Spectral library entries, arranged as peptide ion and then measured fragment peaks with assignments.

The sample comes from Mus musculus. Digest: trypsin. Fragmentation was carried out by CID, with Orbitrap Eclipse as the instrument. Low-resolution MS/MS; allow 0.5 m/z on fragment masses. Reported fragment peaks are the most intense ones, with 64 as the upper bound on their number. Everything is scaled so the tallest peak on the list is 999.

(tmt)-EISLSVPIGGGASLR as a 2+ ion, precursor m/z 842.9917
1. 827.56, 999 "y9"
2. 741.41, 462 "b5-18"
3. 759.41, 445 "b5"
4. 1213.78, 426 "y13"
5. 1013.64, 421 "y11"
6. 1326.84, 345 "y14"
7. 834.04, 290 "precursor-18^2"
8. 825.03, 288
9. 559.35, 276 "b3"
10. 672.50, 271 "b4"
11. 1527.88, 246
12. 359.33, 228 "b1"
13. 830.85, 225
14. 858.53, 214 "b6"
15. 810.46, 195 "y9-17"
16. 1529.97, 170
17. 926.59, 170 "y10"
18. 472.30, 159 "b2"
19. 1126.70, 156 "y12"
20. 1098.62, 153
21. 1528.91, 137
22. 975.15, 135
23. 587.40, 130
24. 654.43, 128 "b4-18"
25. 1531.03, 122
26. 806.99, 117
27. 860.49, 117
28. 586.35, 115
29. 816.29, 113
30. 823.07, 101
31. 821.90, 99
32. 376.36, 92
33. 331.27, 90 "a1"
34. 1068.65, 89 "b8"
35. 444.28, 88 "a2"
36. 1455.84, 87
37. 1099.74, 84
38. 993.65, 82
39. 804.45, 81
40. 560.30, 81
41. 617.23, 79
42. 644.28, 77
43. 812.45, 74
44. 541.34, 72 "b3-18"
45. 966.53, 72
46. 1510.83, 71 "b14"
47. 1076.29, 70
48. 813.23, 68
49. 820.87, 67
50. 1526.90, 65
51. 994.60, 64
52. 967.89, 59
53. 809.31, 59
54. 1215.01, 57
55. 1097.66, 55 "a9"
56. 980.43, 55
57. 760.72, 51
58. 700.73, 49
59. 782.74, 48
60. 767.39, 47
61. 745.48, 46
62. 719.38, 46
63. 811.71, 45
64. 799.08, 45
Certainty: near certain, 99%